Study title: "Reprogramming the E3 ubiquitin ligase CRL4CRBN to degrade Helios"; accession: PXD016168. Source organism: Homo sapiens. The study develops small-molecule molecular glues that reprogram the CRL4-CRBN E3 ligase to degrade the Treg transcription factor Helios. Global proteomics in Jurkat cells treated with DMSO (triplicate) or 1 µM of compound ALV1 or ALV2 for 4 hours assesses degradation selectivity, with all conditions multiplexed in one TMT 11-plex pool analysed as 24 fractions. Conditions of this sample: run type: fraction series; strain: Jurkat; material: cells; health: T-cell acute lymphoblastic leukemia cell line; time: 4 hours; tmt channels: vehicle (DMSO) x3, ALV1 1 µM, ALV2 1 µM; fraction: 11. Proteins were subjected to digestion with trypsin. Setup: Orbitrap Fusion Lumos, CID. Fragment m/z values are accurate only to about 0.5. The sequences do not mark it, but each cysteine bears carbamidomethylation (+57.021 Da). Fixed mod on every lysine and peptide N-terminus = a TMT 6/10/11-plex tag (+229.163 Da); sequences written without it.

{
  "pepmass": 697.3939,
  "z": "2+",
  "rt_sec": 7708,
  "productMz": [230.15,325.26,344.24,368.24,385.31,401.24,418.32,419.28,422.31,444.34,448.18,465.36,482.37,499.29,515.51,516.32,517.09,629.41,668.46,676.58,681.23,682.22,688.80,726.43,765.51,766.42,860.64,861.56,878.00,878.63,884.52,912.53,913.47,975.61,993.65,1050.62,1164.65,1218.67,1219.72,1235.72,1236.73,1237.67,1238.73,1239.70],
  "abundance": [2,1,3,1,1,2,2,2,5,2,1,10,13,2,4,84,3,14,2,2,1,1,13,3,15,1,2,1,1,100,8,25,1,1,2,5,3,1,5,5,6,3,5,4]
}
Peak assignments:
385.31: y3 +PLR
482.37: y4 +P
765.51: y6 +PW
878.63: y7 +L
1050.62: y9 +GD
344.24: b1 +N
401.24: b2 +G
516.32: b3 +D
629.41: b4 +L
726.43: b5 +P
912.53: b6 +W
1219.72: b9 +PPL
465.36: y4-NH3
975.61: y8-H2O
499.29: b3-NH3
884.52: a6
766.42: y6 isotope
913.47: b6 isotope
Top candidate: NGDLPWPPLR, probability 99%
Calculated mass: 1392.7717 Da
Share of listed intensity explained: 80%
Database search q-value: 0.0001
Source protein: Dihydrofolate reductase (DHFR, P00374)
Residues: 20-29
Taxon: Homo sapiens
Observed mass: 1392.773 Da
Residues whose order the peaks leave open: P8-L9